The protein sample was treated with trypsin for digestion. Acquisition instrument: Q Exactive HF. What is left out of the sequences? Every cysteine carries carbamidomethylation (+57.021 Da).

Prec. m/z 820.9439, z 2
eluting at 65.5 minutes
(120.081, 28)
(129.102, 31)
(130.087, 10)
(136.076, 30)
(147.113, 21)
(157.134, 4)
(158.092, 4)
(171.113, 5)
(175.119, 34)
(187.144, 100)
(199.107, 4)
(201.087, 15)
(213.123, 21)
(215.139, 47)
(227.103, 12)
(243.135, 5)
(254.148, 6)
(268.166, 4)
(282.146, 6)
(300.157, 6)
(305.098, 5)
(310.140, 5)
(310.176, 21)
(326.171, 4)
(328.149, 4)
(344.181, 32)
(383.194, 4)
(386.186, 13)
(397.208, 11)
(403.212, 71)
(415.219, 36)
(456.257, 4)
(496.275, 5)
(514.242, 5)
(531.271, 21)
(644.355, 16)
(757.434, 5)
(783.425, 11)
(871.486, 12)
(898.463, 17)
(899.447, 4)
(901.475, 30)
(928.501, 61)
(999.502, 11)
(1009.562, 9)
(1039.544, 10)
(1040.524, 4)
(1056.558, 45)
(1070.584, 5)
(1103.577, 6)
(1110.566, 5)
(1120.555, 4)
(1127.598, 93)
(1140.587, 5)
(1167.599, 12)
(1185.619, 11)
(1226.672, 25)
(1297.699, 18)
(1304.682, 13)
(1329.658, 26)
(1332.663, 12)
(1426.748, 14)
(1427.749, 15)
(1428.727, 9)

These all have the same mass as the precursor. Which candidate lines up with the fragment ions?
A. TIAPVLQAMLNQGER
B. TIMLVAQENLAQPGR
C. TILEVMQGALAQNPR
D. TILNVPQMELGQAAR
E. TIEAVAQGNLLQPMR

Which one? E, TIEAVAQGNLLQPMR.

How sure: high
Identified fragments:
187.14,a2
1127.60,y10
403.21,y3
928.50,y8
215.14,b2
1056.56,y9
415.22,b4
175.12,y1
344.18,b3
1226.67,y11
531.27,y4
1297.70,y12
644.36,y5
1427.75,y13 M+1
201.09,EA internal
1426.75,y13
386.19,y3-NH3
871.49,y7
397.21,b4-H2O
1039.54,y9-NH3
282.15,EAV-H2O internal
300.16,EAV internal
514.24,y4-NH3
1110.57,y10-NH3
757.43,y6
243.14,IE internal
171.11,AV internal
496.28,b5-H2O
326.17,b3-H2O
158.09,y1-NH3